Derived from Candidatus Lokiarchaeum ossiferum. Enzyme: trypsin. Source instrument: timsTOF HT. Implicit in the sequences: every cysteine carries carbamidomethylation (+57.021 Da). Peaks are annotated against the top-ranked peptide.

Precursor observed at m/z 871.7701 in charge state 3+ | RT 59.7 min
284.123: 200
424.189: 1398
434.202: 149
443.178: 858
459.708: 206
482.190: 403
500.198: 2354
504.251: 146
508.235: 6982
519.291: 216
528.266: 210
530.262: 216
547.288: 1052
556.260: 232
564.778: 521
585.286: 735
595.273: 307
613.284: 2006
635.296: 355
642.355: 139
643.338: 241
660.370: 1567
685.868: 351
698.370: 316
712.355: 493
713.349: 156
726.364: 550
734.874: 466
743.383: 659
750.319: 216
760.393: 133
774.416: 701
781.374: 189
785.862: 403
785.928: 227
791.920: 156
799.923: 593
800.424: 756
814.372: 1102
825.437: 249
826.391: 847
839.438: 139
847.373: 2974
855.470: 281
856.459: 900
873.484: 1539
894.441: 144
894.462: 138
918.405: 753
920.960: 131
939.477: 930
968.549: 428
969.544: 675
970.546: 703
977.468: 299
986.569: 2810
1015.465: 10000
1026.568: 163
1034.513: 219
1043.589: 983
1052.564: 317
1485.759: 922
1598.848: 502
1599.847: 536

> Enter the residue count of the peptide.
It has 25 residues.

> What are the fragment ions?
[(504.251, "y5+"), (635.296, "y6+ +M"), (750.319, "y7+ +D"), (847.373, "y8+ +P"), (424.189, "y8++"), (918.405, "y9+ +A"), (459.708, "y9++"), (1015.465, "y10+ +P"), (508.235, "y10++"), (564.778, "y11++ +I"), (785.862, "y15++"), (814.372, "y16++ +G"), (977.468, "y19++ +NVI"), (434.202, "b4+"), (547.288, "b5+ +I"), (660.370, "b6+ +I"), (774.416, "b7+ +N"), (873.484, "b8+ +V"), (986.569, "b9+ +I"), (1043.589, "b10+ +G"), (1485.759, "b14+"), (1598.848, "b15+ +I"), (556.260, "y11-NH3++"), (613.284, "y12-H2O++"), (530.262, "b5-NH3+"), (642.355, "b6-H2O+"), (643.338, "b6-NH3+"), (855.470, "b8-H2O+"), (856.459, "b8-NH3+"), (968.549, "b9-H2O+"), (969.544, "b9-NH3+"), (1026.568, "b10-NH3+"), (519.291, "a5+"), (284.123, "internal-GPE"), (443.178, "internal-PETD"), (970.546, "b9-NH3+ 13C"), (1599.847, "b15+ 13C")]

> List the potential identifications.
FTANIINVIGPETDIPAPDMNTGGR
How sure: very high

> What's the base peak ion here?
m/z 1015.465 is labelled y10+, which refers to the last 10 residues (PAPDMNTGGR), charge 1+.

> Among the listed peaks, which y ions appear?
y5, y6, y7, y8, y9, y10, y11, y15, y16 and y19.

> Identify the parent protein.
Glutamate dehydrogenase (NEF87_004432, A0ABY6HZ48), residues 128 to 152.